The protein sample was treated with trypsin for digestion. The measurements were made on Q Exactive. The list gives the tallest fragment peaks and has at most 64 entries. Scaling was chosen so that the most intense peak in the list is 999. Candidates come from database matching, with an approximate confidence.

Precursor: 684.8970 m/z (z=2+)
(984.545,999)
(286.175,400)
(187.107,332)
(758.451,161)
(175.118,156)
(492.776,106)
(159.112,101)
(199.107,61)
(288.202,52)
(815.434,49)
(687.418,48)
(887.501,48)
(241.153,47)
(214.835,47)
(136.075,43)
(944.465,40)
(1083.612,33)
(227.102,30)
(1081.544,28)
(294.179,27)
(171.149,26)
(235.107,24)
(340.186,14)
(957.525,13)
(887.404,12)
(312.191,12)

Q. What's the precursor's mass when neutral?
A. Evaluating 2 × (m/z − 1.00728) gives 1367.779 Da.

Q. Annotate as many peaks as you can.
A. 175.118 is y1 +R, 288.202 is y2 +I, 687.418 is y6, 758.451 is y7 +A, 984.545 is y9 +PE, 492.776 is y9++, 1083.612 is y10 +V, 187.107 is b2 +SV, 286.175 is b3 +V, 159.112 is a2, 199.107 is internal PE-CO, 227.102 is internal PE

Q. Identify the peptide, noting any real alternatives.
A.
* SVVVPEAGTLQIR, very strong

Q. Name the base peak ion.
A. Identity of m/z 984.545: y9 - the last 9 residues (PEAGTLQIR), charge 1+.